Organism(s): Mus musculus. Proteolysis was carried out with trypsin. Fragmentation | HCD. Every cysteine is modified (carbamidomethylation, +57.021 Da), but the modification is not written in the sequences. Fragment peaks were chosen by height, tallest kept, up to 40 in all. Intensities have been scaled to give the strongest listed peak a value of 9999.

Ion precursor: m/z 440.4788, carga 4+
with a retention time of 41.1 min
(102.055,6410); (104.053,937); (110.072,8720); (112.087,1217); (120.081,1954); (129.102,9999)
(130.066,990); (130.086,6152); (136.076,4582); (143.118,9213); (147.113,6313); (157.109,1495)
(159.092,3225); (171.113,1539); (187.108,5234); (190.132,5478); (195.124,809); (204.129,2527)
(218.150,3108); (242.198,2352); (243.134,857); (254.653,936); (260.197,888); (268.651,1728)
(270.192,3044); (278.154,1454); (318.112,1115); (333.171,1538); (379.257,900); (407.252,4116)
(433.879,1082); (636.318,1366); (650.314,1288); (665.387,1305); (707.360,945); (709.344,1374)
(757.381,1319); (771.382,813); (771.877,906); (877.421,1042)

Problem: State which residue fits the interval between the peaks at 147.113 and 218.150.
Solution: The gap amounts to 71.037; the matching residue is alanine (A) at residue mass 71.037.

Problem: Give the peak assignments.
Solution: 147.11 y1 | 218.15 y2 | 270.19 b2 | 407.25 b3 | 204.13 b3++ | 268.65 b4++ | 333.17 b5++ | 650.31 b9++ | 433.88 b9+++ | 771.38 b11++ | 129.10 y1-H2O | 130.09 y1-NH3 | 195.12 b3-H2O++ | 242.20 a2 | 379.26 a3 | 243.13 int(EL) | 102.06 immonium E | 110.07 immonium H | 112.09 immonium R-NH3 | 136.08 immonium Y | 159.09 immonium W | 771.88 b11++ isotope

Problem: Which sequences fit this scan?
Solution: {"RLHEEYWRELEAK": 0.99}

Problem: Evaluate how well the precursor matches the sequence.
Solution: Error in ppm: +0.7 (calculated m/z 440.4785).

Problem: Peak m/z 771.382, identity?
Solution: The signal at m/z 771.382 corresponds to b11++, namely the first 11 residues (RLHEEYWRELE), charge 2+.